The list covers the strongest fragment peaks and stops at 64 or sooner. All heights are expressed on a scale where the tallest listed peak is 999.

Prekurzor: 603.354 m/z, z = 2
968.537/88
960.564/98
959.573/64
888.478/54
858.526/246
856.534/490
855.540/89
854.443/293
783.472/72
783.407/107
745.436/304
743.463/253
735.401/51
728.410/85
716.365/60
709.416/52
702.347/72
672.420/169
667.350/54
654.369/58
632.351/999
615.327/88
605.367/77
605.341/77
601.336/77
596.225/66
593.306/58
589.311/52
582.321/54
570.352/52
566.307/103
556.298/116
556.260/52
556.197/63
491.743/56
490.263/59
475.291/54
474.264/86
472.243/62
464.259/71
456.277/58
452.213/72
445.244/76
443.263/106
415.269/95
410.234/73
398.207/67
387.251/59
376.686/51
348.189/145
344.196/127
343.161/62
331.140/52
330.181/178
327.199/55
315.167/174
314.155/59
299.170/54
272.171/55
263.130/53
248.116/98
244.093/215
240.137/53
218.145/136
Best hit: VFTIIPAAAFR - 0.99
Modifications: none; Chemical formula: C59H92N14O13; Calculated monoisotopic mass: 1204.6968 Da
Assigned peaks:
y4: 464.259
y6: 632.351
y7: 745.436
y8: 858.526
y9: 959.573
b3: 348.189
y6-NH3: 615.327
y7-NH3: 728.410
b3-H2O: 330.181
b4-H2O: 443.263
int(FTII): 475.291

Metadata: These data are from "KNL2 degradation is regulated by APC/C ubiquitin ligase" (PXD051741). Sample origin: Arabidopsis thaliana. Digestion was done with trypsin. Measurements were performed with maXis as the instrument.